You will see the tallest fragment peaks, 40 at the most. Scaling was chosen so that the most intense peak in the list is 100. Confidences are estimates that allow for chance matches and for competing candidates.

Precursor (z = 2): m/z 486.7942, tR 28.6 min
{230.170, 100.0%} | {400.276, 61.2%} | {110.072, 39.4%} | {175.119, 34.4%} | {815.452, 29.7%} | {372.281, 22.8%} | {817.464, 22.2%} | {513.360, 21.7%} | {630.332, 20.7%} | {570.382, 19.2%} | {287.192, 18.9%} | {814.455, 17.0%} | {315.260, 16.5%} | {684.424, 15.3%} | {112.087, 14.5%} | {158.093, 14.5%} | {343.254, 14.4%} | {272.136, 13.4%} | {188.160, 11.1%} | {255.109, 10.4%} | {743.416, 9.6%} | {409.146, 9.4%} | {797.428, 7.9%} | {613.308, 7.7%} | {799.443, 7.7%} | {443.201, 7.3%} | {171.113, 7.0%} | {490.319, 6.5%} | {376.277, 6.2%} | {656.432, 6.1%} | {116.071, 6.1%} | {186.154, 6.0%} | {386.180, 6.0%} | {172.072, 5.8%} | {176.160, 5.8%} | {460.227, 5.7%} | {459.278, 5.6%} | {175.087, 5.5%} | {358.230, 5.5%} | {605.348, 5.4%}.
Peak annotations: 175.119: y1 +R, 460.227: y4 +GNN, 630.332: y6 +GL, 343.254: b1 +(tmt)-L, 400.276: b2 +G, 513.360: b3 +L, 570.382: b4 +G, 684.424: b5 +N, 158.093: y1-17, 272.136: y2-17, 386.180: y3-17, 443.201: y4-17, 613.308: y6-17, 315.260: a1, 372.281: a2, 656.432: a5, 171.113: int. GL, 172.072: int. GN, 112.087: immonium R-17, 230.170: intact tag
Putative IDs: {"(tmt)-LGLGNNR": "99%"}
Mods: a TMT 6/10/11-plex tag on the N-terminus | Chemical formula: C38[13C]4H74N13[15N]O12 | Precursor error: +2.4 ppm | From protein: Asporin (Aspn, Q99MQ4) | Taxon: Mus musculus | Neutral mass: 971.574 Da | Order not fixed by the main ion series: none

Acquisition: The biological source of the sample is Mus musculus. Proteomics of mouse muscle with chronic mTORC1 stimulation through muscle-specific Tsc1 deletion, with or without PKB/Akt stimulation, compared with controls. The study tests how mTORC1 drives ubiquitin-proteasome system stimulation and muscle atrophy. The proteins underwent trypsin digestion. Instrument of acquisition: Q Exactive HF.